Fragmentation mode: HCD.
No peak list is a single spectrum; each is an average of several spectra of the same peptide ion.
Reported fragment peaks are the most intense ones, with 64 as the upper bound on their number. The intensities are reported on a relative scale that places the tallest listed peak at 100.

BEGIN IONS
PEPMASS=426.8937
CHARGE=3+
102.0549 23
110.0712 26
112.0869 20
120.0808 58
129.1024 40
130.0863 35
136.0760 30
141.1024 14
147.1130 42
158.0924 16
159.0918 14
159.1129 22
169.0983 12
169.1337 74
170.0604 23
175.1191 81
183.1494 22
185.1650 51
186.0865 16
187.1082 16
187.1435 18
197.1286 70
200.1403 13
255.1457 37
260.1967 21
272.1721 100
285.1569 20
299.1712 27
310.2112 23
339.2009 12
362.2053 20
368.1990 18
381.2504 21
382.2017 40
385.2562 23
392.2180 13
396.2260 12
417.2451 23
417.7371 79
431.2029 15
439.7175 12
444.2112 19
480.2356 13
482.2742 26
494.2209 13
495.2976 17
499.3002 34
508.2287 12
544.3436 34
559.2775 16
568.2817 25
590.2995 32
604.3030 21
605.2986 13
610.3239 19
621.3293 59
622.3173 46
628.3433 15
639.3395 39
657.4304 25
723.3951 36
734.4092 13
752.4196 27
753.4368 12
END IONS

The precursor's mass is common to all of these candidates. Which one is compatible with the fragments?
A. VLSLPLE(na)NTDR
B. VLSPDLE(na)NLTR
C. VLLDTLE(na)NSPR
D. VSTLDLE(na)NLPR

D = VSTLDLE(na)NLPR.

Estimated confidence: firm
Ions assigned: 112.09 immonium R-NH3 | 158.09 y1-NH3 | 159.11 a2 | 169.10 b2-H2O | 175.12 y1 | 187.11 b2 | 255.15 y2-NH3 | 272.17 y2 | 385.26 y3 | 431.20 y7-NH3²⁺ | 439.72 y7²⁺ | 482.27 y4-NH3 | 499.30 y4 | 590.30 y10²⁺